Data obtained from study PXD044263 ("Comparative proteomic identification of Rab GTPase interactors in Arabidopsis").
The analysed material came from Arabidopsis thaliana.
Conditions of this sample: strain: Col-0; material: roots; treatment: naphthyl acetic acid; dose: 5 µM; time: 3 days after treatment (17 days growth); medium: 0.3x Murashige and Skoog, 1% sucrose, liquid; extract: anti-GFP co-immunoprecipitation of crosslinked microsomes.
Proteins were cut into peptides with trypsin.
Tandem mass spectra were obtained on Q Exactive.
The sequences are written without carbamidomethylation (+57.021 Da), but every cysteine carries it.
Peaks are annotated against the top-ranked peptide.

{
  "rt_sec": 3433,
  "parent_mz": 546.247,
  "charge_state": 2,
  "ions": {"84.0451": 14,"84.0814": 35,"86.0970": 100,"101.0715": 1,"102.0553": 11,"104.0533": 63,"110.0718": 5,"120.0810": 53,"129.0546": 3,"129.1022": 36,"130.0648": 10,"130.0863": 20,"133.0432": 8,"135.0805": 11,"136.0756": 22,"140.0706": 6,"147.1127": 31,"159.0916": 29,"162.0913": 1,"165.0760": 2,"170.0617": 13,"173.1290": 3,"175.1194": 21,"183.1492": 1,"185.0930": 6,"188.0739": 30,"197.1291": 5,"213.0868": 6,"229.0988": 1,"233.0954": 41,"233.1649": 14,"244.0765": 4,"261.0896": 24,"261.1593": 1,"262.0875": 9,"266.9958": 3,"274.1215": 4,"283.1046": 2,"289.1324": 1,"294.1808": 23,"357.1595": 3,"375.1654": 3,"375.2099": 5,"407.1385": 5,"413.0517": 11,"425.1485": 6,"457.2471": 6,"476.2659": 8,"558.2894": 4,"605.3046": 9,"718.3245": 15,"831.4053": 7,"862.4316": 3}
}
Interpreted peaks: 86.0970: Imm-L/I, 104.0533: Imm-M, 120.0810: Imm-F, 233.0954: a2, 129.1022: y1-H2O, 84.0814: Imm-K-NH3, 147.1127: y1, 261.0896: b2, 294.1808: y2, 136.0756: Imm-Y, 130.0863: y1-NH3, 718.3245: y5, 84.0451: Imm-E-H2O, 102.0553: Imm-E, 262.0875: int(CT), 133.0432: Imm-C(cam), 831.4053: y6, 457.2471: y3, 425.1485: int(CTY), 407.1385: int(CTY-H2O), 558.2894: y4, 274.1215: int(IC), 244.0765: int(CT-H2O)
Best candidate: MEICTYFK, probability 0.99
Share of listed intensity explained: 71%; Bonds covered: 6 of 7; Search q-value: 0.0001